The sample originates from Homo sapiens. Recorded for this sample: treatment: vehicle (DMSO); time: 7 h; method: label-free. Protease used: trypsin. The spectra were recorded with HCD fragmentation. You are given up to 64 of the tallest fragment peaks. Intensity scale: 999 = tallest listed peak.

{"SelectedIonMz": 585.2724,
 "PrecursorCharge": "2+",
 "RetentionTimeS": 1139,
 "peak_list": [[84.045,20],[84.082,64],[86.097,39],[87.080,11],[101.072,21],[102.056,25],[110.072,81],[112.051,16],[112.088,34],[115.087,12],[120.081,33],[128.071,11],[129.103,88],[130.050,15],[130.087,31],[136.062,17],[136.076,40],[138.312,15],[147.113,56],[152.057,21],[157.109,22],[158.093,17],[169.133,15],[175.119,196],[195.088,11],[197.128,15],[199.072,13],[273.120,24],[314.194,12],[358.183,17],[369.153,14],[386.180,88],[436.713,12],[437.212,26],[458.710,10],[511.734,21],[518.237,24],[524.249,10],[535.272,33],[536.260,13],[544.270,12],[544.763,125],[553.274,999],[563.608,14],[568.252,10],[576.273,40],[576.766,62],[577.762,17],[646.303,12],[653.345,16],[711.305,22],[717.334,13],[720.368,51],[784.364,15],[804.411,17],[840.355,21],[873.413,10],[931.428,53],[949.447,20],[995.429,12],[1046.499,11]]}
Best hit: RGGDLM[Oxidation]AYDR (0.65)
Assigned peaks:
175.119	y1
524.249	y4
784.364	y6
386.180	b4
646.303	b6
717.334	b7
995.429	b9
157.109	y1-H2O
158.093	y1-NH3
273.120	y2-NH3
720.368	y6-CH4SO
949.447	y9-CH4SO
369.153	b4-NH3
931.428	b9-CH4SO
358.183	a4
553.274	precursor-CH4SO²⁺
576.273	precursor-H2O²⁺
576.766	precursor-NH3²⁺
86.097	Imm-L/I
112.088	Imm-R-NH3
136.076	Imm-Y